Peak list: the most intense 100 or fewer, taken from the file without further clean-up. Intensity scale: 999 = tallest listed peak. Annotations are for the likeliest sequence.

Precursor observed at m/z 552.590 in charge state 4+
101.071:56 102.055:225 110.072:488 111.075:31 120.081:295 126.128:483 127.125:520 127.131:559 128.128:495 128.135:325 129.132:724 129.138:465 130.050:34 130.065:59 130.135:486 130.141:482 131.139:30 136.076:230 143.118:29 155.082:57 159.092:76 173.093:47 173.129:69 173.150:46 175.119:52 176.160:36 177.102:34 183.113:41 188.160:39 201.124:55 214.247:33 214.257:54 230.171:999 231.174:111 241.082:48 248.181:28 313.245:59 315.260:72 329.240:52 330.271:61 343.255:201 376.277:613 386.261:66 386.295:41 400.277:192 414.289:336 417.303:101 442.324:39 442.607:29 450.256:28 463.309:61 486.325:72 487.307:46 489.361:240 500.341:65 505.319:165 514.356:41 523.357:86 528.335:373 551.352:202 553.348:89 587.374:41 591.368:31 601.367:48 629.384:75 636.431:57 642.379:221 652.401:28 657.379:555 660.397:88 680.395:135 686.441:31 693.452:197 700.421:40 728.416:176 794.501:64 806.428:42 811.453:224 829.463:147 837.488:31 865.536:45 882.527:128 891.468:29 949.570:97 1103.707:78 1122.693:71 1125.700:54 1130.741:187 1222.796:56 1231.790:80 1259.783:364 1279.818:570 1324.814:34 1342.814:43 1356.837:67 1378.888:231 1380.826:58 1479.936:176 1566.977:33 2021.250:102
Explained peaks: 376.277 y1 +K(+229.16); 489.361 y2 +L; 636.431 y3 +F; 693.452 y4 +G; 794.501 y5 +T; 865.536 y6 +A; 1222.796 y7 +K(+229.16); 1279.818 y8 +G; 1378.888 y9 +V; 1479.936 y10 +T; 343.255 b1 +(+229.16)-L; 400.277 b2 +G; 528.335 b3 +Q; 657.379 b4 +E; 728.416 b5 +A; 829.463 b6 +T; 1342.814 b9 +VGK(+229.16); 811.453 b6-H2O; 1324.814 b9-H2O; 315.260 a1; 500.341 a3; 629.384 a4; 700.421 a5; 155.082 internal AT-H2O; 173.093 internal AT; 173.129 internal TV-CO; 183.113 internal TV-H2O; 201.124 internal TV; 486.325 internal GK(+229.16)A; 514.356 internal VGK(+229.16); 587.374 internal GK(+229.16)AT; 101.071 Imm-Q; 102.055 Imm-E; 120.081 Imm-F; 230.171 whole tag; 126.128 tag reporter; 127.125 tag reporter; 127.131 tag reporter; 128.128 tag reporter; 128.135 tag reporter; 129.132 tag reporter; 129.138 tag reporter; 130.135 tag reporter; 130.141 tag reporter; 131.139 tag reporter; 231.174 whole tag iso1
Peptide call: (+229.16)-LGQEATVGK(+229.16)ATGFLK(+229.16)
Match probability: 99%
Mods: a TMT 6/10/11-plex tag on the N-terminus, a TMT 6/10/11-plex tag on K9 and a TMT 6/10/11-plex tag on K15
Chemical formula: C92[13C]12H174N21[15N]3O27
Explained intensity: 70%
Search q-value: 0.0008
Protein match: ATP-citrate synthase (ACLY, P53396)
Organism: Homo sapiens
Measured neutral mass: 2206.331 Da

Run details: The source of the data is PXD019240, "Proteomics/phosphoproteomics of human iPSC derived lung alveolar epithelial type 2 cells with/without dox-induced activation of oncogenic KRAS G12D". Organism: Homo sapiens. Sample details: strain: iPSC line with NKX2-1 GFP and SFTPC tdTomato reporters; material: iPSC-derived alveolar epithelial type 2 cells; genotype: doxycycline-inducible KRAS G12D in AAVS1; extract: whole proteome; tmt mix: doxycycline vs vehicle. Protease used: trypsin. Run on Q Exactive HF-X. Fragment m/z values are singly charged equivalents where a charge could be assigned, and as recorded otherwise.